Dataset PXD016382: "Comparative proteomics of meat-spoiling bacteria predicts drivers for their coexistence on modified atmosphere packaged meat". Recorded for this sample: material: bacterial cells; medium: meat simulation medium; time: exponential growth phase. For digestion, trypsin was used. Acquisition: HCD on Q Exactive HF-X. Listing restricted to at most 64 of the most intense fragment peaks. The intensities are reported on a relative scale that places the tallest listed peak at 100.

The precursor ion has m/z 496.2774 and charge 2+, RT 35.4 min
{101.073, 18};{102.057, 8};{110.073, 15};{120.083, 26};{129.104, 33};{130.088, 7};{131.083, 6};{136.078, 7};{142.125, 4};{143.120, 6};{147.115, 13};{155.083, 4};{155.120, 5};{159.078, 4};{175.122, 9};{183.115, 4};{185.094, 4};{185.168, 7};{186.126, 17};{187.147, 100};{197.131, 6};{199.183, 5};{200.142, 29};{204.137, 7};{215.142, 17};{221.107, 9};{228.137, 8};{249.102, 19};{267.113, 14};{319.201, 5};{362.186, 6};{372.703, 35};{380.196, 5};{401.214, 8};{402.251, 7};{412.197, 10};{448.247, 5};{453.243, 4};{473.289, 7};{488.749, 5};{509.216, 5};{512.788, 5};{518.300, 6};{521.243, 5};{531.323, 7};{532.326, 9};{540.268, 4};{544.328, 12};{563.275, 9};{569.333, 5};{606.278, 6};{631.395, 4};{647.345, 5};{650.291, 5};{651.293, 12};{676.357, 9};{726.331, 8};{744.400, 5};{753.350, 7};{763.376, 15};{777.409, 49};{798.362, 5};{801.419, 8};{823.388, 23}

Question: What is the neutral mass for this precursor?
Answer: (m/z − 1.00728) × 2 = 990.540 Da.

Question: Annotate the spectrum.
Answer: 147.115 -> y1 +K | 319.201 -> y3 +TA | 448.247 -> y4 +E | 563.275 -> y5 +D | 676.357 -> y6 +L | 777.409 -> y7 +T | 215.142 -> b2 +TI | 129.104 -> y1-H2O | 130.088 -> y1-NH3 | 200.142 -> y2-H2O | 197.131 -> b2-H2O | 187.147 -> a2 | 102.057 -> imm E

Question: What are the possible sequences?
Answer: TITLDETAK
ID confidence: 99%
Apparently also in the isolation window: HEQNAAFM[+15.9949]AAGIGR, charge 3, m/z 496.91; its peaks: 175.122 -> y1 | 267.113 -> b2 | 402.251 -> y4 | 473.289 -> y5 | 509.216 -> b4 | 544.328 -> y6 | 651.293 -> b6 | 798.362 -> b7